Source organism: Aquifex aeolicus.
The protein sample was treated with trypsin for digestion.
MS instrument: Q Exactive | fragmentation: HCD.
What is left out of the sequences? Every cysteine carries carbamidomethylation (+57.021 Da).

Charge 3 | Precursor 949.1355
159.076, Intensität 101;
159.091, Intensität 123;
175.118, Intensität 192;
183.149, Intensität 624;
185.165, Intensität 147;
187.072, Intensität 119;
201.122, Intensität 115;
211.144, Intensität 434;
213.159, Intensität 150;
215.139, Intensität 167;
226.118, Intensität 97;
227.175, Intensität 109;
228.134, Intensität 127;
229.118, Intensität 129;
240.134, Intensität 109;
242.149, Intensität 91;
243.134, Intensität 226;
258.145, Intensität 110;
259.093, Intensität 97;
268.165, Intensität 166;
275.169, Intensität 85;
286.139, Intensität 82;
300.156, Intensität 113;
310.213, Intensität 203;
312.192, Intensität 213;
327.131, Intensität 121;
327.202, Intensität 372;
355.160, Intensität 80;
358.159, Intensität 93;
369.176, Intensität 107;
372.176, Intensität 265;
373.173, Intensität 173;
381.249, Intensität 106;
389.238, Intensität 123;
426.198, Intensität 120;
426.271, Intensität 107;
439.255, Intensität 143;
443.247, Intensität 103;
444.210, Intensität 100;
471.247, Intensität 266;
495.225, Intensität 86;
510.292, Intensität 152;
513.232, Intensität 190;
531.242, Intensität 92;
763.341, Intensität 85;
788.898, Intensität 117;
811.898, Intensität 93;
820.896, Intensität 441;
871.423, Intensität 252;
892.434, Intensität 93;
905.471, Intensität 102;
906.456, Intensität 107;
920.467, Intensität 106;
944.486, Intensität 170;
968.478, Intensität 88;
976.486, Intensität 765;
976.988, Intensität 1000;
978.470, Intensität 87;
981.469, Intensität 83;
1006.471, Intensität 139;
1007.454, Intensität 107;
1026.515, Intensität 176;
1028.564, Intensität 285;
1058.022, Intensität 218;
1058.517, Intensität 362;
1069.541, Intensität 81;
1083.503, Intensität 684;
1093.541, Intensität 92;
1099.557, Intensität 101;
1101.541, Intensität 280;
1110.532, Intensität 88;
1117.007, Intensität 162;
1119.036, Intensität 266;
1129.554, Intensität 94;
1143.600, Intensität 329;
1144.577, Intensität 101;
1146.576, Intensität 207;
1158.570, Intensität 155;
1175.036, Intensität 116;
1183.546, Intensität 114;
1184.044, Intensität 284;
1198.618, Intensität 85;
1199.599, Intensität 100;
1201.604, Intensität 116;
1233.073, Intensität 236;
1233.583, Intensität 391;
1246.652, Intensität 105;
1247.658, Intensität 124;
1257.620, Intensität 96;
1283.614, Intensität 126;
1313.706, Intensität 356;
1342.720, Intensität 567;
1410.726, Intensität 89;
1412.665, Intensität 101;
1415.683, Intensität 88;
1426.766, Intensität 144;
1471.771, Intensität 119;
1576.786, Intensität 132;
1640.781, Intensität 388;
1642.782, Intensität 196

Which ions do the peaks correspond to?
y1 (175.118); y7 (920.467); y10 (1199.599); y12 (1415.683); y14 (1640.781); y14²⁺ (820.896); y15²⁺ (871.423); y17²⁺ (976.486); y18²⁺ (1058.022); y19²⁺ (1101.541); y21²⁺ (1201.604); b2 (159.076); b3 (258.145); b4 (373.173); b5 (444.210); b6 (531.242); y14-CH4SO (1576.786); y14-CH4SO²⁺ (788.898); y14-H2O²⁺ (811.898); y17-CH4SO²⁺ (944.486); y19-CH4SO²⁺ (1069.541); b3-H2O (240.134); b4-H2O (355.160); b5-H2O (426.198); b6-H2O (513.232); internal-VDA (286.139); internal-LGE (300.156); internal-PIT (312.192); immonium W (159.091); y17²⁺ isotope (976.988); y18²⁺ isotope (1058.517)

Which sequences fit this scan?
1. ASVDASISYPITPQSEAAHM(+15.99)LGELWR: 99%

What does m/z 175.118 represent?
The peak at m/z 175.118 is y1: the last residue (R), charge 1+.

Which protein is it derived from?
Ferredoxin oxidoreductase alpha subunit (forA1, O67254), residues 49 to 74.

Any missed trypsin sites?
It has none.

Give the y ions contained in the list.
y1, y7, y10, y12, y14, y15, y17, y18, y19 and y21.